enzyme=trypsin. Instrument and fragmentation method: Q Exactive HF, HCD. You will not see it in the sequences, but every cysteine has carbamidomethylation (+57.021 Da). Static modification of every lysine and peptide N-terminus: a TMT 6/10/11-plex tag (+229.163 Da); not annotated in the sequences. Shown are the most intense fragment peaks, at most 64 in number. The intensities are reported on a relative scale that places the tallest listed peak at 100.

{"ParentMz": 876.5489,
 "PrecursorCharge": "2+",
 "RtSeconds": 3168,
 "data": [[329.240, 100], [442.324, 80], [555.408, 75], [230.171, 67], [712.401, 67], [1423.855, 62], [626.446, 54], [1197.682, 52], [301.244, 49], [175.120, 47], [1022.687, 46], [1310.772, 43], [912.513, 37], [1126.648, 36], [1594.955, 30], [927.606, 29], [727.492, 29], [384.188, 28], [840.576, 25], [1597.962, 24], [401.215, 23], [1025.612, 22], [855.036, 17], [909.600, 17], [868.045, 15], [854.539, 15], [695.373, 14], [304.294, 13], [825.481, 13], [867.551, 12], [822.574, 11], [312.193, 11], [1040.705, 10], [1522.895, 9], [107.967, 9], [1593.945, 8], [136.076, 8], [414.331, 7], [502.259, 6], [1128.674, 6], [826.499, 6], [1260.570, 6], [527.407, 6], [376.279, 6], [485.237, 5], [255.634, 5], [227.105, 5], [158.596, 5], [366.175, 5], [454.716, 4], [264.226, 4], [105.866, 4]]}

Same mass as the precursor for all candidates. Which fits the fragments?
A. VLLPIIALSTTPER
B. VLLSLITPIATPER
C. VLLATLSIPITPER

The answer is VLLATLSIPITPER, option C.

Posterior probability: 99%
Ion assignments: 175.120 y1, 401.215 y3, 502.259 y4, 712.401 y6, 825.481 y7, 912.513 y8, 1025.612 y9, 1126.648 y10, 1197.682 y11, 1310.772 y12, 1423.855 y13, 329.240 b1, 442.324 b2, 555.408 b3, 626.446 b4, 727.492 b5, 840.576 b6, 927.606 b7, 1040.705 b8, 384.188 y3-NH3, 485.237 y4-NH3, 695.373 y6-NH3, 822.574 b6-H2O, 909.600 b7-H2O, 1022.687 b8-H2O, 301.244 a1, 414.331 a2, 527.407 a3, 867.551 precursor-H2O^2, 227.105 int. PE, 312.193 int. PIT, 230.171 cleaved tag, 868.045 precursor-H2O^2 13C